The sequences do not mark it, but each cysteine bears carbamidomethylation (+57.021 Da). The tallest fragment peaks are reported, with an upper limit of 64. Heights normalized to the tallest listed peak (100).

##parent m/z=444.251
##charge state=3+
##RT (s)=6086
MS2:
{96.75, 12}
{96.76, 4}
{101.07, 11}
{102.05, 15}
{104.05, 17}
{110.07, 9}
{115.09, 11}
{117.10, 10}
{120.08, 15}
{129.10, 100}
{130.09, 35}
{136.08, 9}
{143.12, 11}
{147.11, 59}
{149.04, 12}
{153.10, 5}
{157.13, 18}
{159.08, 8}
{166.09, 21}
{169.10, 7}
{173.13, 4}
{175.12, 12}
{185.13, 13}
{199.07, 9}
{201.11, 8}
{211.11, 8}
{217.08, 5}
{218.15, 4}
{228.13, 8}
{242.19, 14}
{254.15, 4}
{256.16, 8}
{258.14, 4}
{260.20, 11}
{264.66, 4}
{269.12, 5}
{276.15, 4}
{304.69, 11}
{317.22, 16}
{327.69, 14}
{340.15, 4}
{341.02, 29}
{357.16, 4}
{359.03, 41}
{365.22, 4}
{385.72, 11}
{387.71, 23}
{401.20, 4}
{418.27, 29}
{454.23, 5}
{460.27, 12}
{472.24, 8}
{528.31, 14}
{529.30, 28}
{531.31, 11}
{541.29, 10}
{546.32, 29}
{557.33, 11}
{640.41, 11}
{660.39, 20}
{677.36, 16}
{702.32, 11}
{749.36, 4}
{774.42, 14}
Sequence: IKVSEPMQTGIK [0.99]
PTMs: none | Chemical formula: C58H103N15O18S | Calculated mass: 1329.7326 Da | Share of listed intensity explained: 51% | Cleavages seen: 8 of 11 | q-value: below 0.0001 | Protein: ATP synthase subunit alpha (TRIADDRAFT_63713, B3RR48) | Position in protein: 84-95
Interpreted peaks: Q immonium = 101.07, E immonium = 102.05, M immonium = 104.05, y1-H2O = 129.10, y1-NH3 = 130.09, y1 = 147.11, b2 = 242.19, y2 = 260.20, y5-H2O²⁺ = 264.66, y3 = 317.22, b6²⁺ = 327.69, int. PMQ = 357.16, y7²⁺ = 387.71, y4 = 418.27, y5-H2O = 528.31, y5-NH3 = 529.30, y5 = 546.32, b5 = 557.33, y6 = 677.36, y7 = 774.42

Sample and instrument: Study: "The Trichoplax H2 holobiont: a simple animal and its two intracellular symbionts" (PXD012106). Organism: Trichoplax sp. H2. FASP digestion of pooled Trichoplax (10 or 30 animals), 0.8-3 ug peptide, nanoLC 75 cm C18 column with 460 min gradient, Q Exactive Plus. Sample details: material: whole animals. The sample was digested using trypsin. Fragmentation method: HCD.